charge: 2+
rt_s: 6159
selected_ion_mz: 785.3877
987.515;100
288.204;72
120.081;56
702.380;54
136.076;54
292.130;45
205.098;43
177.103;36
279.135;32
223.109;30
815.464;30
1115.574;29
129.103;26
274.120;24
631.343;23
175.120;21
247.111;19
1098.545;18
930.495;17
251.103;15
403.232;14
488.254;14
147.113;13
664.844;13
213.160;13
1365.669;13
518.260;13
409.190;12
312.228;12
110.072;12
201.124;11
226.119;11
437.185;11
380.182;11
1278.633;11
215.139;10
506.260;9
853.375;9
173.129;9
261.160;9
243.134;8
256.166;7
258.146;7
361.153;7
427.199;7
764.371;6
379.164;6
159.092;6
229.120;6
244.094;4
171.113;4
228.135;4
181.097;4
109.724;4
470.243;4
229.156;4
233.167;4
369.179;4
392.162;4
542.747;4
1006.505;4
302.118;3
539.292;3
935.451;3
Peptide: GFSYQGDIALDDIR (99%)
PTMs: none | Monoisotopic mass: 1568.7471 Da | Precursor mass error: +8.8 ppm | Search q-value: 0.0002 | Source protein: Uncharacterized protein (NEMVEDRAFT_v1g198667, A7RL30) | Species: Nematostella vectensis | Precursor neutral mass: 1568.761 Da | Residues whose order the peaks leave open: G1-F2
Peak assignments: {"175.120": "y1", "288.204": "y2", "403.232": "y3", "518.260": "y4", "631.343": "y5", "702.380": "y6", "815.464": "y7", "930.495": "y8", "987.515": "y9", "1115.574": "y10", "1278.633": "y11", "1365.669": "y12", "205.098": "b2", "292.130": "b3", "1098.545": "y10-NH3", "274.120": "b3-H2O", "437.185": "b4-H2O", "177.103": "a2", "201.124": "int DI-CO", "223.109": "int SY-CO", "229.120": "int DI", "251.103": "int SY", "361.153": "int SYQ-H2O", "379.164": "int SYQ", "120.081": "F immonium", "136.076": "Y immonium"}

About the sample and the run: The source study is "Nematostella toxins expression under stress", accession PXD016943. The sample was obtained from Nematostella vectensis. Sample details: material: whole polyps (3 females pooled); strain: North Carolina population; treatment: control (20 °C, normal conditions). Peptides were generated by digestion with trypsin. Data were collected with HCD fragmentation on Q Exactive.